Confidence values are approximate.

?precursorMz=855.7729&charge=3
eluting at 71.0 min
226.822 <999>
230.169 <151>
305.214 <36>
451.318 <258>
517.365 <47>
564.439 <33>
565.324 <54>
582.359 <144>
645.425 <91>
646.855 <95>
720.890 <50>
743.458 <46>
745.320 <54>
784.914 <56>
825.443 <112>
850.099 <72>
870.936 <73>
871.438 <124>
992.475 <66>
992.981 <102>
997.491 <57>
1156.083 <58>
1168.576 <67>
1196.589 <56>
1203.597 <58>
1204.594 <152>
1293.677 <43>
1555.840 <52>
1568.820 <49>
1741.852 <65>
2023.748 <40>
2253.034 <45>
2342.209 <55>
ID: (tmtpro)-TWRPNVAYFEGDNEMK(tmtpro) (highly likely, 90%)
Modifications: a TMTpro tag on the N-terminus and a TMTpro tag on K16; Calculated mass: 2564.2979 Da; Precursor error: -0.4 ppm; Share of listed intensity explained: 38%; Bond coverage: 6 of 15; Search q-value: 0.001
Fragment annotation:
226.822 <999> "unknown"
230.169 <151> "unknown"
305.214 <36> "cleaved tag"
451.318 <258> "y1"
517.365 <47> "unknown"
564.439 <33> "unknown"
565.324 <54> "b7^2"
582.359 <144> "y2"
645.425 <91> "unknown"
646.855 <95> "b8^2"
720.890 <50> "unknown"
743.458 <46> "unknown"
745.320 <54> "unknown"
784.914 <56> "b10^2"
825.443 <112> "y4"
850.099 <72> "prec-NH3^3"
870.936 <73> "b12^2"
871.438 <124> "b12^2+i"
992.475 <66> "b14^2"
992.981 <102> "b14^2+i"
997.491 <57> "y6"
1156.083 <58> "unknown"
1168.576 <67> "unknown"
1196.589 <56> "unknown"
1203.597 <58> "unknown"
1204.594 <152> "unknown"
1293.677 <43> "unknown"
1555.840 <52> "unknown"
1568.820 <49> "b10"
1741.852 <65> "unknown"
2023.748 <40> "unknown"
2253.034 <45> "unknown"
2342.209 <55> "unknown"

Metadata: The sample was digested using trypsin. Mass spectrometer used: Orbitrap Fusion Lumos.